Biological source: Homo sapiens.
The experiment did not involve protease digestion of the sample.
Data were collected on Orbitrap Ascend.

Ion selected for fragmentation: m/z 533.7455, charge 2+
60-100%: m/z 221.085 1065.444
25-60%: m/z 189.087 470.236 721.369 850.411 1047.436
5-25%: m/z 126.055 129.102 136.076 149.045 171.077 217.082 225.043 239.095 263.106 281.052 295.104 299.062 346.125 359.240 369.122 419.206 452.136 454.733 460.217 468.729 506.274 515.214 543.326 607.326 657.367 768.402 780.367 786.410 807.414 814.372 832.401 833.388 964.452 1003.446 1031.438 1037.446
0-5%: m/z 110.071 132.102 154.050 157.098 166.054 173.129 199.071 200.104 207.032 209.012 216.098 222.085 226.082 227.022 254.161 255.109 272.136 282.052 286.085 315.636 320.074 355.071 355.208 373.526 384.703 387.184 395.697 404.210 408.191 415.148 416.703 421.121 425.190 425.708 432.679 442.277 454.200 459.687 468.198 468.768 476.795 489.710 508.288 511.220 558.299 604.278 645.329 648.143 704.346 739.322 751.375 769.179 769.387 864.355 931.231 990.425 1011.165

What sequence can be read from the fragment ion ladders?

The 2+ precursor ion, m/z 533.7455, has neutral mass 1065.476 Da.

Here is the y series, read from the C-terminus and starting from water plus a proton (19.018):
y1 132.102: +113.084 = L/I
y3 359.240: +227.138 = a gap (could be A + R, or L/I + N, or Q + V, in either order)
y4 506.274: +147.034 = M(+15.99)
y5 607.326: +101.052 = T
y6 721.369: +114.043 = N
y7 850.411: +129.042 = E
From: last y ion; to: whole peptide (MH+); difference: 216.07 = a gap (could be D + T, or E + S, in either order)

b ladder (N-terminus first), start = proton (1.007):
b2 217.082: +216.075 = a gap (could be C + L/I, or D + T, or E + S, in either order)
b3 346.125: +129.043 = E
b? 864.355: +518.230 = a stretch that the mass alone does not identify
From the final b ion to the whole peptide (MH+ minus water): 184.12 = a gap (could be A + L/I, in either order)

Joining the ladders at b 864.355 and y 359.240: 156.10 = R
Joining the ladders at b 864.355 and y 132.102: 71.03 = A

The steps fix [216.075 Da]ENTM[+15.9949]RAL, where a mass stands for residues that they leave open. Read L as L or I.

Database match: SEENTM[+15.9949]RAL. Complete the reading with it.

216.075: SE, 216.075 by calculation
The whole peptide comes to 1065.476 Da, against 1065.476 measured.

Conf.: high
Fragment assignments: y1 at 132.10, y3 at 359.24, y4 at 506.27, y5 at 607.33, y6 at 721.37, y7 at 850.41, y7++ at 425.71, b2 at 217.08, b3 at 346.13, b7 at 864.36, b7++ at 432.68, b8++ at 468.20, y4-CH4SO at 442.28, y5-CH4SO at 543.33, y6-CH4SO at 657.37, y6-NH3 at 704.35, y7-CH4SO at 786.41, y7-H2O at 832.40, y7-NH3 at 833.39, y7-H2O++ at 416.70, b2-H2O at 199.07, b8-NH3++ at 459.69, a2 at 189.09